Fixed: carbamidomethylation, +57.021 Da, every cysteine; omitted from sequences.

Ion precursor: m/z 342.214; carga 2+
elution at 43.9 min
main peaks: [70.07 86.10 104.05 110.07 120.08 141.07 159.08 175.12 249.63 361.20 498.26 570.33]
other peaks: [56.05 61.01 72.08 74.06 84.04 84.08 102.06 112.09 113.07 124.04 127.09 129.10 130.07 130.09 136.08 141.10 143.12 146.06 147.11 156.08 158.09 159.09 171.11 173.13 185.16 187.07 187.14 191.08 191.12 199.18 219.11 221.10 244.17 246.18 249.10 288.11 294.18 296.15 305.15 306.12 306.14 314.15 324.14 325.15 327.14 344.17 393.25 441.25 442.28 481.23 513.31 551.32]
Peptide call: LGAGPLR (60%); alternatively IGPAAVR (35%)
The evidence is split between these peptides.
What each peak is (first sequence):
Imm-P	70.07
Imm-L/I	86.10
Imm-R-NH3	112.09
a2	143.12
y1-NH3	158.09
b2	171.11
y1	175.12
y4	442.28
y5	513.31
y6	570.33

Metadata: This one is from Mus musculus. Sample conditions: genotype: wild type. The protease here was trypsin. Instrument: Q Exactive Plus; fragmentation: HCD.